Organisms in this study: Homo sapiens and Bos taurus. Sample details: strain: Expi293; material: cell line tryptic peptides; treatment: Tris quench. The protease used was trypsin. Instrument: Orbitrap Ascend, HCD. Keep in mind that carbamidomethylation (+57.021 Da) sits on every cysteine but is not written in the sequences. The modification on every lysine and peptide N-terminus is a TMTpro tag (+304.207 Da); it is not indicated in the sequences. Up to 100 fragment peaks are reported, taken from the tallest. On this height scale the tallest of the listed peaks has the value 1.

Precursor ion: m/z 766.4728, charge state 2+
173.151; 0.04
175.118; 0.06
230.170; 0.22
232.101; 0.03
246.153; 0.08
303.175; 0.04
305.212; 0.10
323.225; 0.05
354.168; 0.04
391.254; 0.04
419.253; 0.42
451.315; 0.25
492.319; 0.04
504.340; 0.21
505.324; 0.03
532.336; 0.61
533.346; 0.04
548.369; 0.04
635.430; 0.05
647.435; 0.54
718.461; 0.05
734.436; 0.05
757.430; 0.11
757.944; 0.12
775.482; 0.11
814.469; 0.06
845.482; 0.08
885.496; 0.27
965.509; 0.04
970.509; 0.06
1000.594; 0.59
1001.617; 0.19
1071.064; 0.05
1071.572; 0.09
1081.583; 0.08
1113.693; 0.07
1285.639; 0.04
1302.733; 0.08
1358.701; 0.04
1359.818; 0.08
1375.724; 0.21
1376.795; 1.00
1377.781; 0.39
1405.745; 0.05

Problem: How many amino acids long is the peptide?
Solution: Length: 9 residues.

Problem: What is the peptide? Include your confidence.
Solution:
  NIPQGAPVK [99%]

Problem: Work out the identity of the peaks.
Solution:
532.336 b2
1000.594 y7
647.435 y3
419.253 b1
885.496 b6
451.315 y1
504.340 a2
757.944 prec-17^2+
775.482 y5
305.212 tag ion
1113.693 y8
814.469 b5
718.461 y4
391.254 a1

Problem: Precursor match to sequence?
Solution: Calculation gives m/z 766.4762, hence an error of -4.5 ppm.

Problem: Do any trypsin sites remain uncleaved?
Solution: There are none.

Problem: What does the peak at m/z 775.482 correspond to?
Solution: m/z 775.482 = y5; the last 5 residues (GAPVK), charge 1+.

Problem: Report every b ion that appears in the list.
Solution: b1, b2, b5 and b6.